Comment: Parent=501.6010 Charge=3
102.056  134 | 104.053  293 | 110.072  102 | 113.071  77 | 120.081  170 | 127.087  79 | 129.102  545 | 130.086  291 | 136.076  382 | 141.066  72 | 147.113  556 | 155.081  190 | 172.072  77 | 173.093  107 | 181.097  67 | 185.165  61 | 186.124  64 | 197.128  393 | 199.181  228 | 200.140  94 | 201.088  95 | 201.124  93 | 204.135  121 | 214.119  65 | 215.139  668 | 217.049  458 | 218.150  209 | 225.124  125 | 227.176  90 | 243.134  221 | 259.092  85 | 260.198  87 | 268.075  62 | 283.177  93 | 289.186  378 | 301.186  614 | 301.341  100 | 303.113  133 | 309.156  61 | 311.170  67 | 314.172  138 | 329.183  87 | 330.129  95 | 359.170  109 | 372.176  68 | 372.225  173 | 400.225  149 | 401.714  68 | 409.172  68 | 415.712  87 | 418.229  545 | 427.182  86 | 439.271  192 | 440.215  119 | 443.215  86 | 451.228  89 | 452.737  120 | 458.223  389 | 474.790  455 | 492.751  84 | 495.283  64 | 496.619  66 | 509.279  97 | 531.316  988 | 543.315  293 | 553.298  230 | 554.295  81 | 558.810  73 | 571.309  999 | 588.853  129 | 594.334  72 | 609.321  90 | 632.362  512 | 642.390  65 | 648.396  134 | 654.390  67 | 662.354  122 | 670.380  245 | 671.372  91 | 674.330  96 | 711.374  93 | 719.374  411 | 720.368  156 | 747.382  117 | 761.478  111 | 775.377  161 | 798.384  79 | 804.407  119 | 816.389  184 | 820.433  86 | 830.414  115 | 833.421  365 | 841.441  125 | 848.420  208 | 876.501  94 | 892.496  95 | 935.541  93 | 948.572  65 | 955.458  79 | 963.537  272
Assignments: {"102.056": "imm E", "104.053": "imm M", "129.102": "y1-H2O", "130.086": "y1-NH3", "147.113": "y1", "172.072": "internal NG", "173.093": "internal AE-CO", "186.124": "internal VN-CO", "200.140": "b2", "201.088": "internal AE", "201.124": "y2-NH3", "214.119": "internal VN", "215.139": "internal EI-CO", "218.150": "y2", "225.124": "internal EI-H2O", "243.134": "internal EI", "259.092": "internal EE", "289.186": "y3", "301.186": "a3", "303.113": "internal NGM", "311.170": "b3-H2O", "314.172": "internal IEA", "329.183": "b3", "330.129": "internal AEE", "372.176": "internal EEI", "400.225": "y4-H2O", "418.229": "y4", "440.215": "b4-H2O", "443.215": "internal AEEI", "458.223": "b4", "531.316": "y5", "543.315": "a5", "553.298": "b5-H2O", "571.309": "b5", "662.354": "y6", "670.380": "b6", "719.374": "y7", "816.389": "y8-NH3", "833.421": "y8", "841.441": "b8", "955.458": "b9-NH3"}
Sequence: KAEEIVNGMIEAAK
Probability: 99%
Precursor mass error: +0.1 ppm; Share of listed intensity explained: 57%; Cleavages seen: 12 of 13; Protein: Alanine--tRNA ligase, cytoplasmic (Aars1, Q8BGQ7); Measured neutral mass: 1501.781 Da; Residues whose order the peaks leave open: K1-A2

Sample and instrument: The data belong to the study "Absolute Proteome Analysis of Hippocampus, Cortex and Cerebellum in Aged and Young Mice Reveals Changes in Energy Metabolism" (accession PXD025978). Organism: Mus musculus. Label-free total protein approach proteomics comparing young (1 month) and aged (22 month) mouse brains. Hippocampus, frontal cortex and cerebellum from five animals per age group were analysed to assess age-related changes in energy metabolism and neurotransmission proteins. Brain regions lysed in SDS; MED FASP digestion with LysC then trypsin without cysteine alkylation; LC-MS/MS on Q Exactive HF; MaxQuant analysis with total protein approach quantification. Conditions of this sample: strain: C57BL/10J; extract: SDS lysate, MED FASP LysC and trypsin digest. Protein cleavage by trypsin. The mass spectrometer used was Q Exactive HF, with HCD as the fragmentation method.